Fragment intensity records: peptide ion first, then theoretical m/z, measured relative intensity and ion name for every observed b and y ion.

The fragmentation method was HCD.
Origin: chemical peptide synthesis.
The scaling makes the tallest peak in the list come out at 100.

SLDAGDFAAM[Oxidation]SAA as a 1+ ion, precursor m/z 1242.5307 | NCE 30
[201.123:18] <b2>
[316.150:16] <b3>
[387.187:29] <b4>
[466.197:38] <y5>
[537.234:25] <y6>
[559.236:72] <b6>
[684.302:9] <y7>
[706.304:78] <b7>
[777.341:100] <b8>
[1082.446:24] <b11>
[1153.483:12] <b12>

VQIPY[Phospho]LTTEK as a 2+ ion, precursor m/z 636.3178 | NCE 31
[147.113:2] <y1>
[228.134:95] <b2>
[341.218:8] <b3>
[377.203:2] <y3>
[466.212:29] <y7(2+)>
[478.251:4] <y4>
[522.754:10] <y8(2+)>
[591.335:4] <y5>
[834.365:3] <y6>
[931.417:100] <y7>
[1044.501:34] <y8>

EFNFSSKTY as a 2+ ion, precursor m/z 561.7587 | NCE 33
[182.081:69] <y1>
[277.118:34] <b2>
[283.129:40] <y2>
[366.682:4] <y6(2+)>
[391.161:23] <b3>
[411.224:40] <y3>
[497.237:3] <y8(2+)>
[498.256:47] <y4>
[538.230:4] <b4>
[585.288:100] <y5>
[732.356:40] <y6>
[846.399:40] <y7>
[941.436:6] <b8>
[993.468:3] <y8>

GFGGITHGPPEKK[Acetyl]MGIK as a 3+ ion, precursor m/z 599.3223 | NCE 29
[147.113:8] <y1>
[205.097:10] <b2>
[260.197:1] <y2>
[262.119:2] <b3>
[317.218:1] <y3>
[319.140:1] <b4>
[448.259:2] <y4>
[535.307:3] <y9(2+)>
[563.818:7] <y10(2+)>
[632.348:13] <y11(2+)>
[682.871:13] <y12(2+)>
[739.413:4] <y13(2+)>
[767.924:13] <y14(2+)>
[796.435:100] <y15(2+)>
[972.555:3] <y8>
[1069.607:7] <y9>
[1126.629:9] <y10>

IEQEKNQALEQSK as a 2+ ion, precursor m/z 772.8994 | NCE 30
[147.113:34] <y1>
[234.145:100] <y2>
[243.134:10] <b2>
[362.203:52] <y3>
[435.719:16] <b7(2+)>
[471.238:14] <b8(2+)>
[491.246:97] <y4>
[527.780:8] <b9(2+)>
[592.301:8] <b10(2+)>
[604.330:72] <y5>
[628.330:29] <b5>
[675.367:61] <y6>
[699.847:18] <b12(2+)>
[742.373:19] <b6>
[803.426:21] <y7>
[870.432:30] <b7>
[917.469:70] <y8>
[941.469:67] <b8>
[1054.553:67] <b9>
[1183.595:72] <b10>
[1311.654:33] <b11>
[1398.686:14] <b12>

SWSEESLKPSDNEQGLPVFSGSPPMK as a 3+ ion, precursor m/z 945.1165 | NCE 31
[147.113:5] <y1>
[274.119:27] <b2>
[278.153:3] <y2>
[361.151:5] <b3>
[375.206:11] <y3>
[472.259:100] <y4>
[490.193:3] <b4>
[523.771:13] <y10(2+)>
[559.291:6] <y5>
[616.312:10] <y6>
[619.236:4] <b5>
[703.344:19] <y7>
[706.268:3] <b6>
[745.326:4] <b13(2+)>
[809.355:1] <b14(2+)>
[819.352:3] <b7>
[837.866:5] <b15(2+)>
[850.413:35] <y8>
[947.447:3] <b8>
[949.481:9] <y9>
[1007.999:3] <y19(2+)>
[1046.534:100] <y10>
[1131.532:2] <b10>
[1159.618:4] <y11>
[1172.578:1] <y22(2+)>
[1216.639:10] <y12>
[1246.559:3] <b11>
[1280.615:1] <y24(2+)>
[1360.602:2] <b12>
[1489.644:3] <b13>
[1674.724:1] <b15>
[1787.808:3] <b16>

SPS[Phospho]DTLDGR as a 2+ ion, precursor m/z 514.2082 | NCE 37
[175.119:26] <y1>
[185.092:28] <b2>
[232.140:100] <y2>
[347.167:28] <y3>
[460.251:27] <y4>
[561.299:65] <y5>
[676.326:54] <y6>

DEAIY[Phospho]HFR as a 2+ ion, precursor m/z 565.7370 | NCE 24
[175.119:6] <y1>
[245.077:43] <b2>
[316.114:52] <b3>
[322.187:9] <y2>
[351.642:3] <y4(2+)>
[408.184:22] <y5(2+)>
[429.198:8] <b4>
[443.702:100] <y6(2+)>
[459.246:15] <y3>
[508.223:23] <y7(2+)>
[672.228:3] <b5>
[702.276:71] <y4>
[809.287:4] <b6>
[815.360:33] <y5>
[886.397:34] <y6>
[956.355:3] <b7>

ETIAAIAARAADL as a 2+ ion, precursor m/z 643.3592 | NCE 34
[132.102:11] <y1>
[231.098:30] <b2>
[247.129:11] <y2>
[344.182:17] <b3>
[415.219:12] <b4>
[486.256:9] <b5>
[545.304:10] <y5>
[599.340:3] <b6>
[616.341:35] <y6>
[670.377:3] <b7>
[687.378:100] <y7>
[741.414:5] <b8>
[800.462:77] <y8>
[871.500:87] <y9>
[897.515:6] <b9>
[942.537:87] <y10>
[968.552:3] <b10>
[1039.589:6] <b11>
[1055.621:17] <y11>
[1154.616:3] <b12>
[1156.668:1] <y12>